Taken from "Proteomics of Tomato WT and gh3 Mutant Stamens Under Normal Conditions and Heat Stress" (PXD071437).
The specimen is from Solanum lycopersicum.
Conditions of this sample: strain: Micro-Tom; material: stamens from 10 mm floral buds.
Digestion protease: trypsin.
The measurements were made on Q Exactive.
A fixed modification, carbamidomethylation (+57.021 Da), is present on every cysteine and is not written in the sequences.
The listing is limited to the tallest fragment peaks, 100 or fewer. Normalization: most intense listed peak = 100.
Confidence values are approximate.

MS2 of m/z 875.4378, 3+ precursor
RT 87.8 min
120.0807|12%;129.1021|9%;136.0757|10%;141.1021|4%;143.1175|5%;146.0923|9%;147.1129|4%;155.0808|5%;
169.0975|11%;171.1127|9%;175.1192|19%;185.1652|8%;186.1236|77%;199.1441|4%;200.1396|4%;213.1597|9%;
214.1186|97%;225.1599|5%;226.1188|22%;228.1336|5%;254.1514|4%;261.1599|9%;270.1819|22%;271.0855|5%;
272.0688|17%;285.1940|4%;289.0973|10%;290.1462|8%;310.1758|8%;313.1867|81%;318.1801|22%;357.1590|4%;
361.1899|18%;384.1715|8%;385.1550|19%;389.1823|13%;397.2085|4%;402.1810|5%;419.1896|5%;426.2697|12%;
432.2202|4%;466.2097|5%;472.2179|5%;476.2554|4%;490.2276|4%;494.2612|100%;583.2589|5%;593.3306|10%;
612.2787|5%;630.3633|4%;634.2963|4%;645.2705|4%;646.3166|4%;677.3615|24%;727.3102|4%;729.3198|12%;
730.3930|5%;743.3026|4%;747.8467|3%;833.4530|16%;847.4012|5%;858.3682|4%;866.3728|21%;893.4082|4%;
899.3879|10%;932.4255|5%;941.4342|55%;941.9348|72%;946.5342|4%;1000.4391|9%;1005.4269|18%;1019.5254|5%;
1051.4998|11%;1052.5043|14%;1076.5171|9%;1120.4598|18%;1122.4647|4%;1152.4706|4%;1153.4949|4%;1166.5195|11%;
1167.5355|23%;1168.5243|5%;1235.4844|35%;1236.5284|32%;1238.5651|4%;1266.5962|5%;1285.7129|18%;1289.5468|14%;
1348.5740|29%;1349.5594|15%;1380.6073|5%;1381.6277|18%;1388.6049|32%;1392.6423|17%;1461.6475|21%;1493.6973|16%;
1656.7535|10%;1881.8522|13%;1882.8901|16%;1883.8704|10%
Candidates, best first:
- NVVIFGLPGAYTGVCSMQHVPSYK (prob. 99%)
Modifications: only the fixed ones
Elemental formula: C119H182N30O33S2
Monoisotopic mass: 2623.2927 Da
Share of listed intensity explained: 51%
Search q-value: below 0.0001
Protein: Glutaredoxin-dependent peroxiredoxin (LOC101251323, A0A3Q7EHP3)
Species: Solanum lycopersicum
Neutral mass: 2623.292 Da
Order not shown by the fragments: N1-V2, F5-G6, P8-A10, G13-C15, S16-Q18
Peak identities:
147.1129	y1
310.1758	y2
397.2085	y3
494.2612	y4
593.3306	y5
730.3930	y6
1076.5171	y9
1392.6423	y12
1493.6973	y13
1656.7535	y14
1881.8522	y17
941.4342	y17^2+
214.1186	b2
313.1867	b3
426.2697	b4
630.3633	b6
129.1021	y1-18
476.2554	y4-18
932.4255	y17-18^2+
186.1236	a2
285.1940	a3
143.1175	int(GL-28)
155.0808	int(PG)
171.1127	int(GL)
185.1652	int(VI-28)
199.1441	int(VV)
213.1597	int(VI)
226.1188	int(PGA)
261.1599	int(IF)
318.1801	int(IFG)
389.1823	int(PGAY)
490.2276	int(PGAYT)
120.0807	immonium F
136.0757	immonium Y
941.9348	y17^2+ isotope